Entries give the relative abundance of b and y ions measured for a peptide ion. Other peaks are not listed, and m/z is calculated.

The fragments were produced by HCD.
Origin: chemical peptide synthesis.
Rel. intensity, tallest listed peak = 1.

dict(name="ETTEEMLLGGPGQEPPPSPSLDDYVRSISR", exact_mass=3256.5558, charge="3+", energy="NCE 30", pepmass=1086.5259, mz_values=[175.119, 231.098, 262.151, 440.754, 461.188, 462.267, 498.267, 555.781, 590.230, 612.323, 704.365, 721.271, 747.881, 796.407, 834.355, 844.934, 880.500, 893.460, 947.439, 957.981, 995.527, 1004.461, 1050.521, 1099.048, 1110.554, 1127.559, 1156.069, 1212.611, 1269.153, 1334.674, 1399.195], intensity_values=[0.05, 0.07, 0.02, 0.01, 0.04, 0.01, 0.02, 0.01, 0.06, 0.01, 0.20, 0.06, 0.05, 0.12, 0.08, 0.20, 0.13, 1.00, 0.04, 0.05, 0.09, 0.01, 0.02, 0.25, 0.01, 0.21, 0.51, 0.19, 0.08, 0.03, 0.01], assignment=["y1", "b2", "y2", "y7 2+", "b4", "y4", "y8 2+", "y9 2+", "b5", "y10 2+", "y12 2+", "b6", "y13 2+", "y14 2+", "b7", "y15 2+", "y7", "y16 2+", "b8", "y17 2+", "y8", "b9", "y19 2+", "y20 2+", "y9", "y21 2+", "y22 2+", "y23 2+", "y24 2+", "y25 2+", "y26 2+"])

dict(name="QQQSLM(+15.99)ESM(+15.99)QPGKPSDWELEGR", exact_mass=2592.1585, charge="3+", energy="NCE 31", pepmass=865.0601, mz_values=[181.095, 232.140, 257.124, 385.183, 544.754, 685.839, 789.389, 866.902, 904.416, 931.423, 1004.941, 1061.483, 1088.501, 1104.999, 1169.028, 1273.617, 1370.670], intensity_values=[0.06, 0.13, 0.16, 0.06, 0.11, 0.34, 0.19, 0.09, 0.07, 0.21, 0.15, 0.12, 1.00, 0.14, 0.07, 0.08, 0.28], assignment=["y3 2+", "y2", "b2", "b3", "y9 2+", "y12 2+", "y6", "y15 2+", "y7", "y16 2+", "y17 2+", "y18 2+", "y9", "y19 2+", "y20 2+", "y11", "y12"])

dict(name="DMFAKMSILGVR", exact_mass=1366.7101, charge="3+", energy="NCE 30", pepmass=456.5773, mz_values=[175.119, 222.650, 247.075, 274.187, 331.209, 394.143, 444.293, 452.276, 465.180, 487.794, 557.377, 561.329, 593.275, 626.849, 644.409, 724.316, 775.449, 811.348, 903.544, 924.432, 974.582], intensity_values=[0.26, 0.07, 0.24, 0.06, 0.97, 0.09, 1.00, 0.35, 0.07, 0.20, 0.16, 0.47, 0.04, 0.02, 0.64, 0.06, 0.73, 0.22, 0.17, 0.05, 0.05], assignment=["y1", "y4 2+", "b2", "y2", "y3", "b3", "y4", "y8 2+", "b4", "y9 2+", "y5", "y10 2+", "b5", "y11 2+", "y6", "b6", "y7", "b7", "y8", "b8", "y9"])

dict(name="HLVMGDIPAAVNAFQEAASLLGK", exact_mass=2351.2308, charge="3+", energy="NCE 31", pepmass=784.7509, mz_values=[147.113, 204.134, 241.133, 251.150, 317.218, 350.219, 383.699, 430.302, 432.226, 458.759, 467.744, 481.259, 503.263, 517.334, 532.293, 538.281, 552.797, 588.372, 609.819, 645.337, 653.308, 659.409, 718.871, 766.392, 788.451, 793.930, 847.422, 863.444, 882.941, 916.510, 934.482, 936.497, 1005.519, 1018.517, 1063.578, 1104.587, 1134.615, 1218.630, 1248.658, 1289.667, 1347.727, 1418.764, 1436.735, 1489.801, 1586.854], intensity_values=[0.07, 0.33, 0.03, 0.23, 0.21, 0.11, 0.06, 0.11, 0.33, 0.02, 0.25, 0.06, 0.23, 0.21, 0.02, 0.02, 0.07, 0.16, 0.02, 0.27, 0.35, 0.20, 0.01, 1.00, 0.25, 0.03, 0.03, 0.01, 0.01, 0.20, 0.18, 0.03, 0.34, 0.01, 0.24, 0.11, 0.11, 0.03, 0.17, 0.05, 0.05, 0.02, 0.03, 0.01, 0.01], assignment=["y1", "y2", "b4 2+", "b2", "y3", "b3", "b7 2+", "y4", "b8 2+", "y9 2+", "b9 2+", "b4", "b10 2+", "y5", "y10 2+", "b5", "b11 2+", "y6", "b12 2+", "b13 2+", "b6", "y7", "b14 2+", "b7", "y8", "y16 2+", "b16 2+", "b8", "b17 2+", "y9", "b9", "y19 2+", "b10", "b20 2+", "y10", "b11", "y11", "b12", "y12", "b13", "y13", "y14", "b14", "y15", "y16"])

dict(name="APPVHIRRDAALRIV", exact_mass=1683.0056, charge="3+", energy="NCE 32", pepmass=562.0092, mz_values=[118.086, 169.097, 231.170, 266.150, 365.218, 457.283, 464.285, 521.799, 557.317, 591.875, 642.430, 660.405, 709.939, 757.457, 758.465, 806.992], intensity_values=[0.05, 0.27, 0.03, 0.03, 0.02, 0.07, 0.07, 0.53, 0.07, 0.03, 0.30, 0.06, 0.07, 0.09, 1.00, 0.08], assignment=["y1", "b2", "y2", "b3", "b4", "y8 2+", "b8 2+", "b9 2+", "b10 2+", "y10 2+", "y6", "y11 2+", "y12 2+", "y7", "y13 2+", "y14 2+"])

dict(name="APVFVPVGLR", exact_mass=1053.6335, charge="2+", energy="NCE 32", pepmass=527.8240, mz_values=[169.097, 175.119, 268.166, 271.176, 288.203, 320.711, 345.224, 415.234, 444.293, 492.305, 514.302, 541.346, 611.355, 640.414, 787.482, 886.551, 983.604], intensity_values=[0.30, 0.04, 0.17, 0.03, 0.01, 0.01, 0.01, 0.14, 0.02, 0.18, 0.08, 1.00, 0.01, 0.33, 0.80, 0.38, 0.03], assignment=["b2", "y1", "b3", "y5 2+", "y2", "y6 2+", "y3", "b4", "y4", "y9 2+", "b5", "y5", "b6", "y6", "y7", "y8", "y9"])

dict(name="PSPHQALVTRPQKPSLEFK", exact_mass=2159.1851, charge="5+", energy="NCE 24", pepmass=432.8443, mz_values=[147.113, 185.092, 210.106, 274.135, 294.181, 309.653, 360.700, 415.730, 419.204, 423.224, 477.277, 514.972, 536.308, 537.303, 538.651, 623.340, 627.023, 665.878, 715.412, 720.393], intensity_values=[0.81, 0.70, 0.63, 0.72, 1.00, 0.50, 0.54, 0.16, 0.70, 0.25, 0.79, 0.77, 0.27, 0.25, 0.63, 0.63, 0.26, 0.79, 0.96, 0.54], assignment=["y1", "b2", "b4 2+", "b5 2+", "y2", "b6 2+", "y6 2+", "b8 2+", "b4", "y3", "y12 3+", "y13 3+", "y4", "y9 2+", "y14 3+", "y5", "y16 3+", "y11 2+", "y12 2+", "y6"])

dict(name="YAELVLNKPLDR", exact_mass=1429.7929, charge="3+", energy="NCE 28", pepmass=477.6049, mz_values=[175.119, 235.108, 250.645, 290.146, 314.692, 364.150, 371.714, 403.230, 428.256, 466.266, 477.234, 477.790, 500.283, 534.332, 576.303, 598.854, 628.378, 634.372, 689.387, 742.421, 855.505, 954.573, 1067.657], intensity_values=[0.09, 0.32, 0.04, 0.02, 0.02, 0.10, 0.08, 0.02, 0.21, 0.01, 0.07, 0.38, 0.47, 0.34, 0.03, 1.00, 0.10, 0.87, 0.01, 0.23, 0.23, 0.06, 0.02], assignment=["y1", "b2", "y4 2+", "y2", "y5 2+", "b3", "y6 2+", "y3", "y7 2+", "b8 2+", "b4", "y8 2+", "y4", "y9 2+", "b5", "y10 2+", "y5", "y11 2+", "b6", "y6", "y7", "y8", "y9"])

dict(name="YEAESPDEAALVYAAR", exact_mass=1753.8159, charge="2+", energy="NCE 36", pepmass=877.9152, mz_values=[175.119, 246.156, 293.113, 317.193, 364.150, 480.257, 493.193, 579.325, 588.306, 692.409, 696.344, 763.446, 834.483, 963.526, 1078.553, 1175.605, 1262.638, 1391.680, 1462.717], intensity_values=[0.14, 0.05, 0.80, 0.09, 0.23, 0.24, 0.04, 0.19, 0.03, 0.21, 0.04, 0.25, 0.32, 0.40, 0.17, 1.00, 0.43, 0.11, 0.12], assignment=["y1", "y2", "b2", "y3", "b3", "y4", "b4", "y5", "y11 2+", "y6", "y13 2+", "y7", "y8", "y9", "y10", "y11", "y12", "y13", "y14"])

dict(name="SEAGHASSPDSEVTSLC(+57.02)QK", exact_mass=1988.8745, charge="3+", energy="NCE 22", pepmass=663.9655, mz_values=[147.113, 217.082, 368.687, 418.221, 435.202, 470.194, 513.710, 548.286, 578.231, 627.765, 632.298, 635.318, 640.269, 678.289, 727.301, 736.366, 835.434, 887.407, 939.380, 964.477, 1026.412, 1051.509, 1155.455, 1254.523], intensity_values=[0.04, 0.11, 0.12, 0.06, 0.16, 0.06, 0.09, 0.14, 0.66, 0.44, 0.07, 0.37, 0.06, 0.23, 0.13, 1.00, 0.27, 0.04, 0.14, 0.04, 0.06, 0.07, 0.40, 0.05], assignment=["y1", "b2", "y6 2+", "y7 2+", "y3", "b10 2+", "b11 2+", "y4", "b12 2+", "b13 2+", "y11 2+", "y5", "b7", "b14 2+", "b8", "y6", "y7", "y17 2+", "b10", "y8", "b11", "y9", "b12", "b13"])

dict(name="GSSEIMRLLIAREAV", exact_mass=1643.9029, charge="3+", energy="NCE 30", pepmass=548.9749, mz_values=[118.086, 145.061, 189.123, 329.698, 361.135, 381.184, 437.726, 520.832, 545.304, 586.353, 642.895, 658.388, 707.416, 750.932, 761.361, 764.419, 771.472, 874.445, 987.529], intensity_values=[0.13, 0.14, 0.05, 0.05, 0.03, 0.08, 0.04, 0.14, 0.38, 0.57, 0.94, 0.65, 0.53, 1.00, 0.06, 0.05, 0.10, 0.14, 0.07], assignment=["y1", "b2", "y2", "y6 2+", "b4", "b7 2+", "b8 2+", "y9 2+", "y5", "y10 2+", "y11 2+", "y6", "y12 2+", "y13 2+", "b7", "b14 2+", "y7", "b8", "b9"])